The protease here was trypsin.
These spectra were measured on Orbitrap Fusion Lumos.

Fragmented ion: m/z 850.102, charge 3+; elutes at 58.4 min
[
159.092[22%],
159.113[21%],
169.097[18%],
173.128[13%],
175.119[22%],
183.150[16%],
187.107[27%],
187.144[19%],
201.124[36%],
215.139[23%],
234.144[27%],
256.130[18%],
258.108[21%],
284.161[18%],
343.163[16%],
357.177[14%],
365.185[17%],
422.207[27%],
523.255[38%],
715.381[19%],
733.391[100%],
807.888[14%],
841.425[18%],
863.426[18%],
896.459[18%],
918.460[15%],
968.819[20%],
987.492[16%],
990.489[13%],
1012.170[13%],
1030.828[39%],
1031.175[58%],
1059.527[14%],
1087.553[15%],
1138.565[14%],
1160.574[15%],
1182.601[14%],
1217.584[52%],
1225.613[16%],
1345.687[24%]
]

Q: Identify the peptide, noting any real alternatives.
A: VSSTLSSLEGELKGTYYPLTGMSK
How sure: 99%

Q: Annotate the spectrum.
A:
234.144,y2
365.185,y3
422.207,y4
523.255,y5
733.391,y7
896.459,y8
1059.527,y9
1160.574,y10
1217.584,y11
1345.687,y12
987.492,y18++
1087.553,y20++
187.107,b2
715.381,y7-H2O
169.097,b2-H2O
256.130,b3-H2O
357.177,b4-H2O
159.113,a2
173.128,internal LS-CO
187.144,internal TL-CO
201.124,internal LS
215.139,internal TL